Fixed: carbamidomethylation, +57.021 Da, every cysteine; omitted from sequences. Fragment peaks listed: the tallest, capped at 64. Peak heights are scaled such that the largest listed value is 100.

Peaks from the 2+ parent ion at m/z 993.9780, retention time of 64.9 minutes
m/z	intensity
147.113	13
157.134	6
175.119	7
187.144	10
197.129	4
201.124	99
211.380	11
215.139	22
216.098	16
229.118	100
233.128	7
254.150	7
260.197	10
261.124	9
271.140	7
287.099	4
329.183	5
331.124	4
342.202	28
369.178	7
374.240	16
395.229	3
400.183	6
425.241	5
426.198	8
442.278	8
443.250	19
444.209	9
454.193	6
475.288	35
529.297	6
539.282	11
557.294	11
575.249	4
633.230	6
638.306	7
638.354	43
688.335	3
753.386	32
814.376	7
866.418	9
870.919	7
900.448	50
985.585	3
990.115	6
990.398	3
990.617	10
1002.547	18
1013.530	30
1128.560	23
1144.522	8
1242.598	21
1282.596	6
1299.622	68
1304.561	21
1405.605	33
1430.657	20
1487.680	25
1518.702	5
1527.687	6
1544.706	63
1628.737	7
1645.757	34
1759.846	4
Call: DILTGGMGNDLFDYTNLK [0.99]
Modifications: none; Explained intensity: 79%; Bonds covered: 16 of 17; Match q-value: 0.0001; Source protein: Iron-regulated protein (frpC, P73019); Taxon: Synechocystis sp.; Precursor neutral mass: 1985.941 Da; Residues whose order the peaks leave open: D1-I2
Peak annotations: b2 = 229.118 | a2 = 201.124 | y11 = 1299.622 | y14 = 1544.706 | y7 = 900.448 | y5 = 638.354 | y4 = 475.288 | y15 = 1645.757 | y6 = 753.386 | y8 = 1013.530 | b3 = 342.202 | y13 = 1487.680 | y9 = 1128.560 | LT internal = 215.139 | y10 = 1242.598 | y12 = 1430.657 | b4 = 443.250 | y3 = 374.240 | TN internal = 216.098 | y1 = 147.113 | b6-H2O = 539.282 | b6 = 557.294 | y2 = 260.197 | LT-CO internal = 187.144 | y15-NH3 = 1628.737 | y15-H2O^2 = 814.376 | y16-H2O^2 = 870.919 | y14-NH3 = 1527.687 | GNDL internal = 400.183 | y11-NH3 = 1282.596 | a6 = 529.297 | b4-H2O = 425.241 | TNL internal = 329.183 | LT-H2O internal = 197.129 | GND internal = 287.099 | b7 = 688.335
Likely interfering peptide: AIGDNLTCMFIDQGFMR, charge 2, m/z 994.96; its peaks: y1 = 175.119 | y5 = 638.306 | y7 = 866.418 | y9 = 1144.522 | y10 = 1304.561 | y11 = 1405.605

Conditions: Source species: Synechocystis sp. PCC 6803 substr. GT-I. Sample conditions: strain: PCC 6803 substrain GT-I; material: cells; medium: BG-11; setting: turbidostat photobioreactor, artificial day-night light regime, 7% CO2. enzyme=trypsin. Recorded with HCD fragmentation (instrument: Q Exactive HF).